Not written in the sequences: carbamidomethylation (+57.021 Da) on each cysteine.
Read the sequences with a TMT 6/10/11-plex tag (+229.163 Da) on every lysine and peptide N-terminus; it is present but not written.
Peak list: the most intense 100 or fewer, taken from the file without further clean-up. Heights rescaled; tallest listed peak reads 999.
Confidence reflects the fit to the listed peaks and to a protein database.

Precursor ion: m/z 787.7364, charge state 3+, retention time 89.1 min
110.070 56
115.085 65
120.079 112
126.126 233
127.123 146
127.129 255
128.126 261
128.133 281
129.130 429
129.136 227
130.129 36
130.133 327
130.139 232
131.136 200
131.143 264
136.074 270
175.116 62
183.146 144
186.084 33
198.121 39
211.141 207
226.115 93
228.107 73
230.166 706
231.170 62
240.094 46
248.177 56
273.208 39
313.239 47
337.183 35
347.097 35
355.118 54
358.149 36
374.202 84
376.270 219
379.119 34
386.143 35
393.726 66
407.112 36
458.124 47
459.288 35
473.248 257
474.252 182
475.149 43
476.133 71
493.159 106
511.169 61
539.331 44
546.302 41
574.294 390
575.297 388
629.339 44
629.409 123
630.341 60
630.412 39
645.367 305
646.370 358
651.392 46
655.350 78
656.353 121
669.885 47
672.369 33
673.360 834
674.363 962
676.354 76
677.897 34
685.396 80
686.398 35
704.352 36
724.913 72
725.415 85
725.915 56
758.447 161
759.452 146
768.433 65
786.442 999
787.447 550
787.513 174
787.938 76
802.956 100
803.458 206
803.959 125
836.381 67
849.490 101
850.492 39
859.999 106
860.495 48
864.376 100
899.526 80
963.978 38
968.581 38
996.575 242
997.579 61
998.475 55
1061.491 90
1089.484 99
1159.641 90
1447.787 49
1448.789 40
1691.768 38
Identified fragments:
376.270 y1 +K
704.352 y4 +GE[Dehydrated]C
864.376 y5 +C
1089.484 y7 +PQ
473.248 b3 +AGD
574.294 b4 +T
673.360 b5 +V
996.575 b8 +IPL
1159.641 b9 +Y
655.350 b5-H2O
768.433 b6-H2O
273.208 a1
546.302 a4
645.367 a5
968.581 a8
374.202 internal PLY
386.143 internal PQC
136.074 immonium Y
230.166 cleaved tag
126.126 reporter ion
127.123 reporter ion
127.129 reporter ion
128.126 reporter ion
128.133 reporter ion
129.130 reporter ion
129.136 reporter ion
130.129 reporter ion
130.133 reporter ion
130.139 reporter ion
131.136 reporter ion
131.143 reporter ion
231.170 cleaved tag 13C
997.579 b8 13C
Best candidate: AGDTVIPLYIPQCGE[Dehydrated]CK, probable, 90%
Modified residues: dehydration on E15; Molecular formula: C99[13C]8H171N23[15N]2O30S2; Precursor error: -16.9 ppm; Bond coverage: 9 of 16; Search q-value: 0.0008; From protein: Alcohol dehydrogenase class-3 (Adh5, P28474); Organism: Mus musculus; Residues whose order the peaks leave open: A1-D3, I6-L8, P11-Q12, G14-C16

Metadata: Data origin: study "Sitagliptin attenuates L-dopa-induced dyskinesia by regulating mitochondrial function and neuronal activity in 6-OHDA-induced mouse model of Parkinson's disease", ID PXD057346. Sample: Mus musculus. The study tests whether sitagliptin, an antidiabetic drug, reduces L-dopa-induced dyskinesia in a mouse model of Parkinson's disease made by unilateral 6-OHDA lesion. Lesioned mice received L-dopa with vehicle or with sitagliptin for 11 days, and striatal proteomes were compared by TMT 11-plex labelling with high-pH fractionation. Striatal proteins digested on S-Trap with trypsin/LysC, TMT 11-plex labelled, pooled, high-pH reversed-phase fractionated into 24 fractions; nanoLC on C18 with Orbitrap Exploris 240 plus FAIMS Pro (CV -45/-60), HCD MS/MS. enzyme=trypsin. Setup: Orbitrap Exploris 240, HCD.